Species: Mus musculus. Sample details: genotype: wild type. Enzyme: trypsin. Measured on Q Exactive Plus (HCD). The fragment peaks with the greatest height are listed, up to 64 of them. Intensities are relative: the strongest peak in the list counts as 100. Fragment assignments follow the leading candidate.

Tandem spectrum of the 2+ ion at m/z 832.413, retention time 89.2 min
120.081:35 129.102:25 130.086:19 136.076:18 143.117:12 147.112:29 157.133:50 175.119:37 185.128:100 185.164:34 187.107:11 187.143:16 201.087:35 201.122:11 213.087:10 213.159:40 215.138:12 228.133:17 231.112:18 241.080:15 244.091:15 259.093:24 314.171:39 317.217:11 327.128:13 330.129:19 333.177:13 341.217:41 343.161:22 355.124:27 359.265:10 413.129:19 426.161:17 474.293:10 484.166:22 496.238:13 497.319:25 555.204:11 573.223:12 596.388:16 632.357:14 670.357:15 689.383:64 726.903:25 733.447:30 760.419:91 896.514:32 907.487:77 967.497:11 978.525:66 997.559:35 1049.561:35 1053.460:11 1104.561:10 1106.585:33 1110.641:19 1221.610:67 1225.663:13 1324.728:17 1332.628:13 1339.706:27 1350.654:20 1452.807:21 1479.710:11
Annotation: 147.112 is y1, 359.265 is y3, 474.293 is y4, 632.357 is y6, 689.383 is y7, 760.419 is y8, 907.487 is y9, 978.525 is y10, 1049.561 is y11, 1106.585 is y12, 1221.610 is y13, 1350.654 is y14, 185.128 is b2, 314.171 is b3, 129.102 is y1-H2O, 130.086 is y1-NH3, 157.133 is a2, 185.164 is int. LV-CO, 201.087 is int. AE, 213.159 is int. LV, 241.080 is int. EE-H2O, 244.091 is int. N[+0.9840]GA, 259.093 is int. EE, 330.129 is int. AEE, 120.081 is Imm-F
Candidates:
- IAEEN[+0.9840]GAAFAGGTDLVK - 99%
Chemical formula: C72H114N18O27
Cleavages seen: 13 of 16
Protein match: Large ribosomal subunit protein uL1m (Mrpl1, Q99N96)
Residues: 174-190
Organism: Mus musculus
Precursor neutral mass: 1662.811 Da